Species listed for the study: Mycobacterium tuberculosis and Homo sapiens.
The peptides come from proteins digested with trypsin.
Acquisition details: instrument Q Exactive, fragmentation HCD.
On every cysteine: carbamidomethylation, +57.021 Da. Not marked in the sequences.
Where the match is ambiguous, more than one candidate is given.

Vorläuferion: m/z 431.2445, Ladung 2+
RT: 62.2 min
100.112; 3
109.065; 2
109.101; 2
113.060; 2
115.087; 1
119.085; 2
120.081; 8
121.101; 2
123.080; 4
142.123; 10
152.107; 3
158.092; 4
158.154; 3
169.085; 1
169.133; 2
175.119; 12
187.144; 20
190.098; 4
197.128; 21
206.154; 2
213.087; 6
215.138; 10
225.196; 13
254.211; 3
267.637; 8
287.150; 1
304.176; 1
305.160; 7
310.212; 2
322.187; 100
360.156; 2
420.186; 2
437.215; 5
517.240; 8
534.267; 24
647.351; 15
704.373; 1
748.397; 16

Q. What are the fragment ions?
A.
- y1 +R, 175.12
- y2 +F, 322.19
- y3 +D, 437.22
- y4 +P, 534.27
- y4^2, 267.64
- y5 +L, 647.35
- y6 +T, 748.40
- b2 +IT, 215.14
- y1-NH3, 158.09
- y2-H2O, 304.18
- y2-NH3, 305.16
- y3-NH3, 420.19
- y4-NH3, 517.24
- b2-H2O, 197.13
- b3-H2O, 310.21
- a2, 187.14
- internal PD, 213.09
- internal PDF, 360.16
- imm. F, 120.08

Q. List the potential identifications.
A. ITLPDFR
Estimated confidence: 99%

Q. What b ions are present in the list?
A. b2.

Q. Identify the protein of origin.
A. Apolipoprotein B-100 (APOB, P04114, Homo sapiens), residues 2706 to 2712.

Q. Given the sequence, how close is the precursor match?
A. The expected m/z is 431.2451, making the error -1.3 ppm.